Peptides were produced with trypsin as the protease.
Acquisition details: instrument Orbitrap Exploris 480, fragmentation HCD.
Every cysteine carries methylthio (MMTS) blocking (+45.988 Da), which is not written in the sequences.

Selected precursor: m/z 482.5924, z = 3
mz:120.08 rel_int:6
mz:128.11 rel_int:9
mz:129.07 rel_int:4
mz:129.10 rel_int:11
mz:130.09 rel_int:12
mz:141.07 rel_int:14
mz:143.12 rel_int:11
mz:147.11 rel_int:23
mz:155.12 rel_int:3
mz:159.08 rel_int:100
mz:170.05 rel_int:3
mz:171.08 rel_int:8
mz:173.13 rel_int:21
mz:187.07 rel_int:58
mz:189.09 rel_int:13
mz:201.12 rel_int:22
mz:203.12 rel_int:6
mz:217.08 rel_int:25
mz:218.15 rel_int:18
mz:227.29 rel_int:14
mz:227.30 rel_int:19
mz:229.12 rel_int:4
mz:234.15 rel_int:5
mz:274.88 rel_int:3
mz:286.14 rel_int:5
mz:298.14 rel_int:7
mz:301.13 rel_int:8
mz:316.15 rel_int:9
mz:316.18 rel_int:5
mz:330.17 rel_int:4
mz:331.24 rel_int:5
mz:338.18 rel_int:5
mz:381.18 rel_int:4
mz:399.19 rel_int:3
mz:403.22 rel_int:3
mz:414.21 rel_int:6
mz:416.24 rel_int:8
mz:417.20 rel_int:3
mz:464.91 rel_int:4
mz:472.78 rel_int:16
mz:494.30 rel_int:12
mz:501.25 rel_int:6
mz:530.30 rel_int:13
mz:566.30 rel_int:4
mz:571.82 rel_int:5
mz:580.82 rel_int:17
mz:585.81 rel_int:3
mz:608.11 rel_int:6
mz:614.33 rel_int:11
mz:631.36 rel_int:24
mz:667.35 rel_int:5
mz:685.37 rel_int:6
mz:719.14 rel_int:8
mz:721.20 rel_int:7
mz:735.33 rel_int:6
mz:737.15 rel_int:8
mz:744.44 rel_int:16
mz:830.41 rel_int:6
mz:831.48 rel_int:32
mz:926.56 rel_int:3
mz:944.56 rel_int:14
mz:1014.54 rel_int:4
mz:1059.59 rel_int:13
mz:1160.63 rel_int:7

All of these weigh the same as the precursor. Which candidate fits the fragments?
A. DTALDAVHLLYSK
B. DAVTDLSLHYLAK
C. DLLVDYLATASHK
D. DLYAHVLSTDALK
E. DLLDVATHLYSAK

Choose B, DAVTDLSLHYLAK.

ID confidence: 99%
Ions assigned:
y1: 147.11
y2: 218.15
y3: 331.24
y4: 494.30
y5: 631.36
y5^2: 316.18
y6: 744.44
y7: 831.48
y7^2: 416.24
y8: 944.56
y8^2: 472.78
y9: 1059.59
y9^2: 530.30
y10: 1160.63
y10^2: 580.82
b2: 187.07
b3: 286.14
y1-18: 129.10
y1-17: 130.09
y2-17: 201.12
y5-17: 614.33
y8-18: 926.56
y10-18^2: 571.82
a2: 159.08
int(TD-28): 189.09
int(TD): 217.08
int(DL): 229.12
int(VTD-18): 298.14
int(HY): 301.13
int(VTD): 316.15
int(TDL): 330.17
int(SLH): 338.18
int(LHY): 414.21
int(TDLS): 417.20
int(SLHY): 501.25